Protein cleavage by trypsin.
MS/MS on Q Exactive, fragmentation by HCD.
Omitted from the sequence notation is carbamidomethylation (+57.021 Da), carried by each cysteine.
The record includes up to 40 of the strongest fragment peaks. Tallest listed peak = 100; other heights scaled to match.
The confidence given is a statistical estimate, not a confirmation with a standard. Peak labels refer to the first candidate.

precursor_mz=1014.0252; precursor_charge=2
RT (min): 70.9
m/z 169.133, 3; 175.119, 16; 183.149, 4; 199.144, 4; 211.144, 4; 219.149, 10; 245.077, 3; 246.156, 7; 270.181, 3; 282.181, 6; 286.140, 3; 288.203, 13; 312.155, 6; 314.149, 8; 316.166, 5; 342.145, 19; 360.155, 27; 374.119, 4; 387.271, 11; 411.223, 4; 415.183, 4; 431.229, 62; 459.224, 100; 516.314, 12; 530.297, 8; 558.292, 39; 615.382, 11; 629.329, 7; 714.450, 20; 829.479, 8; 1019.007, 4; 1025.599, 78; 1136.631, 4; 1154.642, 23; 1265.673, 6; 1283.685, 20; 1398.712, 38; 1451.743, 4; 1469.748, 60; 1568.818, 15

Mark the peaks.
175.119 y1
199.144 internal VV
245.077 internal DE
270.181 internal VVA
286.140 internal VAD
288.203 y2
312.155 internal PVD
342.145 b3-H2O
360.155 b3
374.119 internal DEE
387.271 y3
411.223 internal PVDV
415.183 internal VADE
431.229 a4
459.224 b4
516.314 y4
530.297 a5
558.292 b5
615.382 y5
629.329 b6
714.450 y6
829.479 y7
1025.599 y9
1136.631 y10-H2O
1154.642 y10
1265.673 y11-H2O
1283.685 y11
1398.712 y12
1451.743 y13-H2O
1469.748 y13
1568.818 y14

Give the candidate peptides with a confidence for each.
#1 (pyro)-QTFVVADEEPVDVVEVLR: 0.99